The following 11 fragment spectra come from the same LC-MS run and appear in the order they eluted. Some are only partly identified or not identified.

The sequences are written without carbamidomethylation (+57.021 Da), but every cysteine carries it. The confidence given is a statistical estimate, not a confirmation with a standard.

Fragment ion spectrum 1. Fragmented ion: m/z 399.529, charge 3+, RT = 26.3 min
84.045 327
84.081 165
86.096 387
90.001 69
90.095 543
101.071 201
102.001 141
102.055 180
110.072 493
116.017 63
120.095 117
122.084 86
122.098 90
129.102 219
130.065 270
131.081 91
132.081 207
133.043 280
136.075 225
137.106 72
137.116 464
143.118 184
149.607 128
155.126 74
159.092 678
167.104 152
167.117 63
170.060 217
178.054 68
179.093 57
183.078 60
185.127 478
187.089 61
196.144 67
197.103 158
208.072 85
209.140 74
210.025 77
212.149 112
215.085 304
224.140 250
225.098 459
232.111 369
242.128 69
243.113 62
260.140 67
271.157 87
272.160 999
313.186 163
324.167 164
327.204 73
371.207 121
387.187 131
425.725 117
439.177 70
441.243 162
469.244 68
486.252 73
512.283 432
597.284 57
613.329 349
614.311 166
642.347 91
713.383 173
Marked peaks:
y1 +R[+10.0083] 185.127
y2 +S 272.160
y3 +D 387.187
y4 +V 486.252
y5 +Q 614.311
y6 +V 713.383
y7 2+ +H 425.725
y8 2+ +S 469.244
y1-H2O 167.117
y5-NH3 597.284
a1 133.043
a2 232.111
internal-VSH 324.167
internal-VQV 327.204
imm. Q-NH3 84.045
imm. Q 101.071
imm. H 110.072
Peptide matches:
1) CVSHVQVDSR[+10.0083] (0.99)
Modified residues: a heavy SILAC label on R10 | Molecular formula: C41[13C]6H79N13[15N]4O17S | Residues whose order the peaks leave open: C1-V2

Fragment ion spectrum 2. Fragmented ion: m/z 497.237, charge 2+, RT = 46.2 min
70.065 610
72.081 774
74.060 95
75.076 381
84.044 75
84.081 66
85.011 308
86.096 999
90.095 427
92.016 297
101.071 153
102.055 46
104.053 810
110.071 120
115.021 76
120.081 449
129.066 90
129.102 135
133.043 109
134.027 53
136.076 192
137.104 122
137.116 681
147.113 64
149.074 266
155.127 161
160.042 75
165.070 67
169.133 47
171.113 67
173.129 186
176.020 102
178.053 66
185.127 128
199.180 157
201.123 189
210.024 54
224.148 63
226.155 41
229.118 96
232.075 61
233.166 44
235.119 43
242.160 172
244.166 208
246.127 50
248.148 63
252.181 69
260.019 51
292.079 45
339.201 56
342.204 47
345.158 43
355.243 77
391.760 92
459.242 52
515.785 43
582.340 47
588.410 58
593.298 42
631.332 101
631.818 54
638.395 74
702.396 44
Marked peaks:
y1 +K[+8.0142] 155.127
y2 +S 242.160
y3 +L 355.243
y6 +SLM[+15.9949] 702.396
b2 +MC 292.079
y1-H2O 137.116
y2-H2O 224.148
y6-CH4SO 638.395
imm. L/I 86.096
imm. M 104.053
imm. C(cam) 133.043
Peptide matches:
1) MCSLM[+15.9949]LSK[+8.0142] (0.40)
2) other (0.60)

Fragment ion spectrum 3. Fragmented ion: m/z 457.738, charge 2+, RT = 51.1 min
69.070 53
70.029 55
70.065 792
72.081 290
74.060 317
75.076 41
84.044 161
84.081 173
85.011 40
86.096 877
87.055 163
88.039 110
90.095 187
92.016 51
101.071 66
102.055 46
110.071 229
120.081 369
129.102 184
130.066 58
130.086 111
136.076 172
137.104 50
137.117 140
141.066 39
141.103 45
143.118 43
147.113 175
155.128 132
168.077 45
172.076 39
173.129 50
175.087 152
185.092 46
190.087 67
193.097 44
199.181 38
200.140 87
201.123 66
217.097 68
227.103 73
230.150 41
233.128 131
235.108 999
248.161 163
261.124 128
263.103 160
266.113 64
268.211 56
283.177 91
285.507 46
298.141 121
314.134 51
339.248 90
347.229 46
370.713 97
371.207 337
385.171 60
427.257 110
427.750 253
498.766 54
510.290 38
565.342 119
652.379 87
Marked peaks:
y1 +K[+8.0142] 155.128
y2 +L 268.211
y3 +A 339.248
y5 +PE 565.342
y5 2+ 283.177
y6 +S 652.379
b2 +DF 263.103
y1-H2O 137.117
a1 88.039
a2 235.108
internal-SP 185.092
internal-PE 227.103
internal-PEA 298.141
internal-SPE 314.134
internal-SPEA 385.171
imm. P 70.065
imm. E-H2O 84.044
imm. L/I 86.096
imm. E 102.055
imm. F 120.081
Peptide matches:
1) DFSPEALK[+8.0142] (0.60)
2) other (0.40)

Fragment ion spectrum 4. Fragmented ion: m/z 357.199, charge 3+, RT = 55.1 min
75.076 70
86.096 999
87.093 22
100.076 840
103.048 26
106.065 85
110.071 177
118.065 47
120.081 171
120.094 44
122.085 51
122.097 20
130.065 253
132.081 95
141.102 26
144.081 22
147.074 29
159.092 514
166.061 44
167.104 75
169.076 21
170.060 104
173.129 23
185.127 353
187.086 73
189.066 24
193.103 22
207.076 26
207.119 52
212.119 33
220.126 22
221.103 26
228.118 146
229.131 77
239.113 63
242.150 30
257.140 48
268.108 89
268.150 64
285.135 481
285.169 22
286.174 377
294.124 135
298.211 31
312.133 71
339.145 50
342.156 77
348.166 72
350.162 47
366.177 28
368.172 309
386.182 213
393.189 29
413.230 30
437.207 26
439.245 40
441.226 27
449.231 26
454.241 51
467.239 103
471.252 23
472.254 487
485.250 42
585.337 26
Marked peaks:
y1 +R[+10.0083] 185.127
y2 +T 286.174
y3 +W 472.254
y4 +L 585.337
b2 +FH 285.135
b3 +T 386.182
b4 +V 485.250
y3-H2O 454.241
y3-NH3 2+ 228.118
b3-H2O 368.172
b4-H2O 467.239
a2 257.140
internal-HT-H2O 221.103
internal-HT 239.113
imm. L/I 86.096
imm. H 110.071
imm. F 120.081
imm. W 159.092
Peptide matches:
1) FHTVLWTR[+10.0083] (0.99)
Modified residues: a heavy SILAC label on R8 | Molecular formula: C45[13C]6H74N10[15N]4O11 | Residues whose order the peaks leave open: F1-H2

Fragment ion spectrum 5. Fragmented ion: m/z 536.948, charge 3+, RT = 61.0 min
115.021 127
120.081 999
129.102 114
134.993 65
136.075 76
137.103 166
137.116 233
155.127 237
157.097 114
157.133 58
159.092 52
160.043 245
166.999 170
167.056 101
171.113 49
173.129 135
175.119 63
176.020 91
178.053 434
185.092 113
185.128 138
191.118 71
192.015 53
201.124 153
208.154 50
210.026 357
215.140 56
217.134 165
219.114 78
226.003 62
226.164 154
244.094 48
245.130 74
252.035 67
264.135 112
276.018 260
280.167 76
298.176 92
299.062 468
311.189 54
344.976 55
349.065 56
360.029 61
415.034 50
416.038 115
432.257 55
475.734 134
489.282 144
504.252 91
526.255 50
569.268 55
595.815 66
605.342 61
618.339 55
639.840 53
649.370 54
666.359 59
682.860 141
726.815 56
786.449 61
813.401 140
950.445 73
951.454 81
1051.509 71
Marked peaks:
y1 +K[+8.0142] 155.127
y2 +A 226.164
y7 813.401
y8 2+ +H 475.734
y9 +T 1051.509
y9 2+ 526.255
y12 2+ +SLL 682.860
b2 +FP 245.130
y1-H2O 137.116
y2-H2O 208.154
a2 217.134
internal-PSL-H2O 280.167
internal-PSL 298.176
internal-PSLLTH 649.370
imm. F 120.081
Peptide matches:
1) FPSLLTHNENMVAK[+8.0142] (0.90)
Modified residues: a heavy SILAC label on K14 | Molecular formula: C65[13C]6H113N17[15N]2O21S | Residues whose order the peaks leave open: F1-P2, S3-L5, N8-V12

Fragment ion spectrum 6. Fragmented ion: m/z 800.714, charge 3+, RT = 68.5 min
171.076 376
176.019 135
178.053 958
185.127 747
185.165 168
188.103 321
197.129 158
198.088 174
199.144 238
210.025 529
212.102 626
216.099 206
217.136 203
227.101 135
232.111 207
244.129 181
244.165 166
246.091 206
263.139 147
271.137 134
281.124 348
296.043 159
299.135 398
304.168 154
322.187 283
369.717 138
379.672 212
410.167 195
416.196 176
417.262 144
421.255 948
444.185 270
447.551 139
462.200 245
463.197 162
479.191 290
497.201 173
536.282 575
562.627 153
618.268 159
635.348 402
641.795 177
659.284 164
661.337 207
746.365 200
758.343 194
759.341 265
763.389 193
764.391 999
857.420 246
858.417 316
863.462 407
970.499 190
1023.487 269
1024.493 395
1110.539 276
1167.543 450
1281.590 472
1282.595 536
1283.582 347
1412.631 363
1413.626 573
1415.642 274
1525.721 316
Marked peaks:
y1 +R[+10.0083] 185.127
y2 +H 322.187
y3 +V 421.255
y4 +D 536.282
y5 +V 635.348
y6 +E 764.391
y7 +V 863.462
y8 +C 1023.487
y9 +S 1110.539
y10 +G 1167.543
y11 +N 1281.590
y12 +M 1412.631
y13 +I 1525.721
b2 +QS 216.099
b2-H2O 198.088
b4-NH3 410.167
b5-NH3 497.201
b6-H2O 659.284
b7-H2O 758.343
b7-NH3 759.341
b8-H2O 857.420
b9-H2O 970.499
a2 188.103
internal-VV 199.144
internal-PN 212.102
internal-MN 246.091
internal-YV 263.139
internal-SPN-H2O 281.124
internal-SPN 299.135
internal-IMNG 416.196
internal-PNSY 462.200
y11 13C 1282.595
y12 13C 1413.626
Peptide matches:
1) QSPNSYVVIMNGSCVEVDVHR[+10.0083] (0.99)
Modified residues: a heavy SILAC label on R21 | Molecular formula: C94[13C]6H160N26[15N]4O34S2 | Residues whose order the peaks leave open: Q1-S2, P3-V8

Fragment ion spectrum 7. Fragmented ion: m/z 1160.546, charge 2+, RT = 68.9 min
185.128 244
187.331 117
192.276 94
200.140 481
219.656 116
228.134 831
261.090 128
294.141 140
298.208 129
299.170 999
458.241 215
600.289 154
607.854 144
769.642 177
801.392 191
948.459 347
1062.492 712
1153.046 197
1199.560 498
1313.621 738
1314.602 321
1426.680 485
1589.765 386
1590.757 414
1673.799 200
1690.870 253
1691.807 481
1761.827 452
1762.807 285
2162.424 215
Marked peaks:
y1 +R[+10.0083] 185.128
y2 +L 298.208
y3 +C 458.241
y6 +SQQ 801.392
y7 +F 948.459
y8 +N 1062.492
y9 +H 1199.560
y9 2+ 600.289
y10 +N 1313.621
y11 +I 1426.680
y12 +Y 1589.765
y14 +AT 1761.827
b2 +NL 228.134
b3 +A 299.170
y13-NH3 1673.799
a2 200.140
internal-ME 261.090
y12 13C 1590.757
Peptide matches:
1) NLAMEATYINHNFSQQCLR[+10.0083] (0.99)
Modified residues: a heavy SILAC label on R19 | Molecular formula: C92[13C]6H152N26[15N]4O31S2 | Residues whose order the peaks leave open: N1-L2, M4-E5, A6-T7, S14-Q16

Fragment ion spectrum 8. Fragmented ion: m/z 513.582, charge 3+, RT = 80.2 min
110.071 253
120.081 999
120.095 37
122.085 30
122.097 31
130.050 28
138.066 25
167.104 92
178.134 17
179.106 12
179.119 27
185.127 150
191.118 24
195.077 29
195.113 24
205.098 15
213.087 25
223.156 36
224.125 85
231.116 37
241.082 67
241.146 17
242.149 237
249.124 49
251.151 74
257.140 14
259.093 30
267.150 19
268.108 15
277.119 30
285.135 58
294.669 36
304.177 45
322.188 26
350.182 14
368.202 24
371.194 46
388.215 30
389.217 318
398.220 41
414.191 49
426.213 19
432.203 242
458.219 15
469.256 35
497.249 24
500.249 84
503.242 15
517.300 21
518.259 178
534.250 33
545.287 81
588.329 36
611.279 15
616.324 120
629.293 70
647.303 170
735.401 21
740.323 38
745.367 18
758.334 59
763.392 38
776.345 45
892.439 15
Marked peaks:
y1 +R[+10.0083] 185.127
y2 +G 242.149
y3 +F 389.217
y3 2+ 195.113
y4 +E 518.259
y5 +E 647.303
y6 +E 776.345
b3 +FFH 432.203
b4 +L 545.287
b5 +A 616.324
b6 +F 763.392
b7 +E 892.439
y4-H2O 500.249
y5-H2O 629.293
y6-H2O 758.334
b3-H2O 414.191
a2 267.150
a5 588.329
a6 735.401
internal-FG 205.098
internal-HL-CO 223.156
internal-EE-H2O 241.082
internal-FE-CO 249.124
internal-HL 251.151
internal-FH-CO 257.140
internal-EE 259.093
internal-FE 277.119
internal-FH 285.135
internal-HLA 322.188
internal-FHL 398.220
internal-FHLA 469.256
imm. H 110.071
imm. F 120.081
Peptide matches:
1) FFHLAFEEEFGR[+10.0083] (0.95)
Modified residues: a heavy SILAC label on R12 | Molecular formula: C68[13C]6H97N13[15N]4O19 | Residues whose order the peaks leave open: F1-H3

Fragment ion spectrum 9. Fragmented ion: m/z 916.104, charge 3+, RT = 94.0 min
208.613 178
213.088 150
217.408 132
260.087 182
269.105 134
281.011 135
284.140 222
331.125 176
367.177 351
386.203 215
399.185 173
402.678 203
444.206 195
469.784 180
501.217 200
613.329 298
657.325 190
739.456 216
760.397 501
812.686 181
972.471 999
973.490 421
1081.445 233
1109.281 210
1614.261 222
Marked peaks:
y4 386.203
y7 +GGL 613.329
y8 +F 760.397
y10 +PD 972.471
b4 331.125
b5 +L 444.206
internal-SGD 260.087
Peptide matches:
1) ASGDLIPWTVSEQFQDPDFGGLSGGR[+10.0083] (0.60)
2) other (0.40)

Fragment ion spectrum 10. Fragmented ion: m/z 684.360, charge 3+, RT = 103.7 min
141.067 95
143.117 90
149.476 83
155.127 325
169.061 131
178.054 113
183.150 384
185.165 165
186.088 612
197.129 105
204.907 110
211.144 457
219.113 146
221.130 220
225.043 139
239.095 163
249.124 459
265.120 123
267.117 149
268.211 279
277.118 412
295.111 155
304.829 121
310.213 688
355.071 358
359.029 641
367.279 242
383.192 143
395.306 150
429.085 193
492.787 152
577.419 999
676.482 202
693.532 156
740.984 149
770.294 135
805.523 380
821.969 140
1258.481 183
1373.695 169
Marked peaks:
y1 +K[+8.0142] 155.127
y2 +I 268.211
y3 +V 367.279
y5 +PI 577.419
y6 +V 676.482
y7 +E 805.523
b2 +AN 186.088
b2-NH3 169.061
b4-NH3 383.192
internal-VPI 310.213
Peptide matches:
1) ANITFEYMFEEVPIVIK[+8.0142] (0.90)
Modified residues: a heavy SILAC label on K17 | Molecular formula: C91[13C]6H147N17[15N]2O27S | Residues whose order the peaks leave open: A1-N2, I3-E10, P13-I14

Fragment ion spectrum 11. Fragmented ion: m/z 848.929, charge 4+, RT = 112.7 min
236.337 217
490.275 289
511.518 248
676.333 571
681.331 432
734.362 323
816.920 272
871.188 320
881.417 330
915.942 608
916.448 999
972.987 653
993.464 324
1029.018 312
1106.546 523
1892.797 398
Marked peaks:
y4 490.275
y6 +GE 676.333
y9 +EST 993.464
y10 +L 1106.546
b12 2+ 734.362
b15 2+ +YEA 915.942
b17 2+ +II 1029.018
b15 2+ 13C 916.448
Peptide matches:
1) ELEVPHFHHELVYEAIIMVLESTGESTFK[+8.0142] (0.90)
Modified residues: a heavy SILAC label on K29 | Molecular formula: C149[13C]6H234N34[15N]2O47S | Residues whose order the peaks leave open: E1-V12, Y13-A15, M18-V19, E21-T23, G24-E25, S26-K29

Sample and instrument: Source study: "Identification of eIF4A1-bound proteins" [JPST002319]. The analysed material came from Homo sapiens. Conditions of this sample: strain: HEK293; material: cells; extract: streptavidin pulldown; silac mix: light naive cells vs heavy SBP-tagged eIF4A1-expressing cells. The enzyme used for digestion was trypsin. Instrument | Q Exactive.